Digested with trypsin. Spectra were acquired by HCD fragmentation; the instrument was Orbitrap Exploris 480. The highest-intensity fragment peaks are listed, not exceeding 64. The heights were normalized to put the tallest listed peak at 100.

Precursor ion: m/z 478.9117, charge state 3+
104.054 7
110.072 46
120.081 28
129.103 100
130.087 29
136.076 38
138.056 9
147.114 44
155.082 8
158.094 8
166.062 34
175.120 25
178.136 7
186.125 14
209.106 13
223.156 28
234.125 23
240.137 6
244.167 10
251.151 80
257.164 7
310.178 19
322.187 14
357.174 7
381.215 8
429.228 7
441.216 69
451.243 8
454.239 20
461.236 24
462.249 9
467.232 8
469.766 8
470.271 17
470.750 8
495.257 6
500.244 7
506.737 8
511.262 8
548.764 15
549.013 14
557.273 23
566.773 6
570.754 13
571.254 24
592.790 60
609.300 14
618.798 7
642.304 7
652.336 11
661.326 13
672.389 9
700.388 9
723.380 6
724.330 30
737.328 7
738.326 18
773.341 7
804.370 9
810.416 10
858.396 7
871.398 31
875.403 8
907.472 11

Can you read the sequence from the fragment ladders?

With m/z 478.9117 and charge 3+, the precursor has a neutral mass of 1433.713 Da.

y series, C-terminal end first, starting from the mass of water plus a proton (19.018):
y1 147.114: +128.096 = K
y2 310.178: +163.064 = Y
y3 381.215: +71.037 = A
y4 495.257: +114.042 = N
y5 609.300: +114.043 = N
y6 724.330: +115.030 = D
y7 871.398: +147.068 = F
The gap from the last y ion to the whole peptide (MH+) is 563.32, which corresponds to a gap (residues unknown)

In the b series, reading runs from the N-terminus and begins at a proton (1.007):
b2 251.151: +250.144 = a gap that may be H + L/I (this step gives no order)
b3 322.187: +71.036 = A

Given the precursor mass, the b ion at 322.187 and the y ion at 871.398 break bonds that are 242.14 apart: a gap that may be E + L/I, or K + N (this step gives no order)

That gives <250.144>A<242.14>FDNNAYK; these steps do not settle the rest.

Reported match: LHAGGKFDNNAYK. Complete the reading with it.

LH accounts for the 250.144 gap (calc. 250.143).
GGK accounts for the 242.14 gap (calc. 242.138).
The peptide's calculated mass is 1433.705 Da.

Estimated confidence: 0.99
Peak identities:
* 110.072 = imm. H
* 120.081 = imm. F
* 129.103 = y1-H2O
* 130.087 = y1-NH3
* 136.076 = imm. Y
* 147.114 = y1
* 186.125 = internal GK
* 209.106 = internal HA
* 223.156 = a2
* 251.151 = b2
* 310.178 = y2
* 322.187 = b3
* 381.215 = y3
* 441.216 = y12+++
* 495.257 = y4
* 548.764 = y10-NH3++
* 557.273 = y10++
* 592.790 = y11++
* 609.300 = y5
* 661.326 = y12++
* 724.330 = y6
* 871.398 = y7